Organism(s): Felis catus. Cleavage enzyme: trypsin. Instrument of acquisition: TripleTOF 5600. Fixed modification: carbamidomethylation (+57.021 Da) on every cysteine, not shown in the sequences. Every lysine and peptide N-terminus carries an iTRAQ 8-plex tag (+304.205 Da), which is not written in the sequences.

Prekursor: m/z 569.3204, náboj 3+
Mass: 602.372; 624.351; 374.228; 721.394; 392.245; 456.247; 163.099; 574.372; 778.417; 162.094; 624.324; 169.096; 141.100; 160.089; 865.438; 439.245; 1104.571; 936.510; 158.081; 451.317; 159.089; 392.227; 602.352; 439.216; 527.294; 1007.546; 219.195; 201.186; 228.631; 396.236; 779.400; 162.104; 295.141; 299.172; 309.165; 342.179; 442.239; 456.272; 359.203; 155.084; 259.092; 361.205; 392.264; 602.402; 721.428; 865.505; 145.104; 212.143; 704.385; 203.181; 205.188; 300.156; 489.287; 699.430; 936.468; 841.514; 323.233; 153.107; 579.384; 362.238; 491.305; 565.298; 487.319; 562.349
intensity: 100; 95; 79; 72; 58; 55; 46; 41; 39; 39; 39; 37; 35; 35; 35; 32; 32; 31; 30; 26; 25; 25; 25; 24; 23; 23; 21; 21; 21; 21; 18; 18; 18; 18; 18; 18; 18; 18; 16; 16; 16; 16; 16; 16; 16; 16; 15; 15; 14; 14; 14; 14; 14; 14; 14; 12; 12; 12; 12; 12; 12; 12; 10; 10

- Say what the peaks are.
  y3 +PSR (359.20) | y4++ +P (228.63) | y5 +A (527.29) | y6 +P (624.35) | y7 +P (721.39) | y7++ (361.21) | y8 +G (778.42) | y9 +S (865.44) | y11 +AA (1007.55) | y12 +P (1104.57) | b1 +S (392.25) | b3 +PL (602.37) | b4 +P (699.43) | b6 +AA (841.51) | y3-NH3 (342.18) | y7-NH3 (704.39)

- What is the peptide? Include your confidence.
  SPLPAASGPPAPPSR (high, 99%)